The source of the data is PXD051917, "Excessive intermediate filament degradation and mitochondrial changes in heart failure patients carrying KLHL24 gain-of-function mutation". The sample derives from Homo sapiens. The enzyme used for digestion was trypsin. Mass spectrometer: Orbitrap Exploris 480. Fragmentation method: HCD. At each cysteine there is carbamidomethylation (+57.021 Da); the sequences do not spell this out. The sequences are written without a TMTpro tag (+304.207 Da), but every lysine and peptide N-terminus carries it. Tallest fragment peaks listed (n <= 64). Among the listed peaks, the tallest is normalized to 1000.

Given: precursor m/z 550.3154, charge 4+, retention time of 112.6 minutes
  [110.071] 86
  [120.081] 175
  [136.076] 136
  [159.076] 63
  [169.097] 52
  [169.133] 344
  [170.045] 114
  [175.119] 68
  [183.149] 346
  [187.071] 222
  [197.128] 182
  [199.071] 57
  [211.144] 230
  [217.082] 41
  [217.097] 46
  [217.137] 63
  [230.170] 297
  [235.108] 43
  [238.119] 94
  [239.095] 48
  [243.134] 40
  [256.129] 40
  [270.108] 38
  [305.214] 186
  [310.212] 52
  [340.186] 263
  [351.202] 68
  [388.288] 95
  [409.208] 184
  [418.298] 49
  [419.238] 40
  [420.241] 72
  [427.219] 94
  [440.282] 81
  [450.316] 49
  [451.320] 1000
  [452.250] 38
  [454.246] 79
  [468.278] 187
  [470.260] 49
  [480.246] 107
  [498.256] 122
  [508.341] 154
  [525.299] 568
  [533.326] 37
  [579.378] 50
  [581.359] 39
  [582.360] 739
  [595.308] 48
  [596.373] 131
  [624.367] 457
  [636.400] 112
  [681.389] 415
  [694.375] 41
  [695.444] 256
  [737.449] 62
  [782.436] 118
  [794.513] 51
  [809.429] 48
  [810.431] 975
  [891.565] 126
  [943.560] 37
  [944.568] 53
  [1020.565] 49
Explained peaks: {"y1 +K": 451.320, "y2 +M": 582.360, "y3 +L": 695.444, "y4 +V": 794.513, "y5 +P": 891.565, "y13++++": 419.238, "b1 +Y": 468.278, "b2 +G": 525.299, "b3 +V": 624.367, "b4 +G": 681.389, "b5 +E": 810.431, "b7 +PL": 1020.565, "a1": 440.282, "a3": 596.373, "a5": 782.436, "int(SA)": 159.076, "int(AP)": 169.097, "int(PV-CO)": 169.133, "int(PL-CO)": 183.149, "int(GE)": 187.071, "int(PV)": 197.128, "int(ES-H2O)": 199.071, "int(PL)": 211.144, "int(ES)": 217.082, "int(SAP-H2O)": 238.119, "int(LE)": 243.134, "int(SAP)": 256.129, "int(PVL)": 310.212, "int(EPL)": 340.186, "int(PLES)": 427.219, "int(PLESA)": 498.256, "int(PLESAP)": 595.308, "immonium Y": 136.076, "intact tag": 305.214}
Top hit: YGVGEPLESAPVLMK - 0.99
Modified residues: only the fixed ones
Calculated monoisotopic mass: 2197.2314 Da
Explained intensity: 76%
Bond coverage: 11 of 14
Protein match: Titin (TTN, Q8WZ42)
Protein positions: 24726-24740
Precursor neutral mass: 2197.232 Da